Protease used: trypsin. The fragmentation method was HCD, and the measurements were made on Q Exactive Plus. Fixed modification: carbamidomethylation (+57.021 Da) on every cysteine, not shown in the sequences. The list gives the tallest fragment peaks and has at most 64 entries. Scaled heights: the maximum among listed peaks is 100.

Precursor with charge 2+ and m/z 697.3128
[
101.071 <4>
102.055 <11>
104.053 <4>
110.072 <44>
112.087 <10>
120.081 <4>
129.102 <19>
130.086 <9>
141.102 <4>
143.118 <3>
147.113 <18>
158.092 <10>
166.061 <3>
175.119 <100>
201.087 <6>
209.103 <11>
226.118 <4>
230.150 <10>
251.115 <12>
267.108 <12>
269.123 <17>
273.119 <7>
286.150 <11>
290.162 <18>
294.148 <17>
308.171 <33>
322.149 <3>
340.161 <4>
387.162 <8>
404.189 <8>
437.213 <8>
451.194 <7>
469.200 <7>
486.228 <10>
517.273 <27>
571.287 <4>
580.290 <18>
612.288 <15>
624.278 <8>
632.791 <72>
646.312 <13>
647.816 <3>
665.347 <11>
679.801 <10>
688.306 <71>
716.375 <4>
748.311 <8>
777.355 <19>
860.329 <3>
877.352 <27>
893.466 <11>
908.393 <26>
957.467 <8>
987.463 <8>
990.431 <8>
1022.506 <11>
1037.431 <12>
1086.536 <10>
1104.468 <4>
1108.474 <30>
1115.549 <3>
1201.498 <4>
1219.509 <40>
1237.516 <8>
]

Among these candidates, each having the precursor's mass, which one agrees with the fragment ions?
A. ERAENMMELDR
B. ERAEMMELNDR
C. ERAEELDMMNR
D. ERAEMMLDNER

B, i.e. ERAEMMELNDR. Matched b and y ions by option: 9 for A, 16 for B, 8 for C and 11 for D.

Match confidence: 99%
Peak labels: 175.12: y1+, 632.79: y10++, 688.31: precursor-H2O++, 1219.51: b10+, 1108.47: y9+, 877.35: b7+, 517.27: y4+, 908.39: y7+, 777.36: y6+, 269.12: b2-NH3+, 646.31: y5+, 1037.43: y8+, 286.15: b2+, 102.06: a1+, 486.23: b4+, 112.09: immonium R-NH3, 158.09: y1-NH3+, 748.31: b6+, 624.28: y10-NH3++, 990.43: b8+, 387.16: y3-NH3+, 404.19: y3+, 469.20: b4-NH3+, 273.12: y2-NH3+, 201.09: int. AE, 1201.50: b10-H2O+, 104.05: immonium M, 340.16: b3-NH3+, 1104.47: b9+, 860.33: b7-NH3+